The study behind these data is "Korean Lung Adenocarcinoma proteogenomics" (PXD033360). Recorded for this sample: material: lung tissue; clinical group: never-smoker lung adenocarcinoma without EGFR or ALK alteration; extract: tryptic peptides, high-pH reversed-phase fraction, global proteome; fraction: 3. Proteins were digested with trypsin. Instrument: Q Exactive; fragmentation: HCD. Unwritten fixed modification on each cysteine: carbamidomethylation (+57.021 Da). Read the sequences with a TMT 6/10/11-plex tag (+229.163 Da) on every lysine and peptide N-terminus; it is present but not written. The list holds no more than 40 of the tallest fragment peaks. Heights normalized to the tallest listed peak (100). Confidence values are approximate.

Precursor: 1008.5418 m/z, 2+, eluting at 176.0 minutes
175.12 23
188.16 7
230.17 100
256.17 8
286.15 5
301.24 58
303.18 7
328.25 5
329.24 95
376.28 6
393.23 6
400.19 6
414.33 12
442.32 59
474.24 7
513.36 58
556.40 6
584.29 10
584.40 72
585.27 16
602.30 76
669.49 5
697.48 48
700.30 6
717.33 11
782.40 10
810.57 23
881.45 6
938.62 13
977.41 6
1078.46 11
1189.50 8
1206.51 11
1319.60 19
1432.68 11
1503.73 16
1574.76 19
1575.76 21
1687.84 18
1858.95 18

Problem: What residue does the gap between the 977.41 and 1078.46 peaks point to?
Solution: The gap equals 101.05 and corresponds to threonine (T), which has a residue mass of 101.05.

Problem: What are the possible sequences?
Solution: VIAALLQTMEDQGNQR
Probability correct: 99%
Alternatives: none

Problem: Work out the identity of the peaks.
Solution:
  230.17 cleaved tag
  329.24 b1
  602.30 y5
  584.40 b4
  442.32 b2
  513.36 b3
  301.24 a1
  697.48 b5
  810.57 b6
  175.12 y1
  1575.76 y14 iso1
  1574.76 y14
  1319.60 y11
  1687.84 y15
  585.27 y5-NH3
  1503.73 y13
  938.62 b7
  414.33 a2
  717.33 y6
  1432.68 y12
  1206.51 y10
  1078.46 y9
  256.17 int. IAA
  474.24 y4
  303.18 y2
  400.19 y3-NH3
  977.41 y8
  556.40 a4
  700.30 y6-NH3
  286.15 y2-NH3
  669.49 a5

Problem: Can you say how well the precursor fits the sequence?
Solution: A theoretical m/z of 1008.5409 puts the error at +0.9 ppm.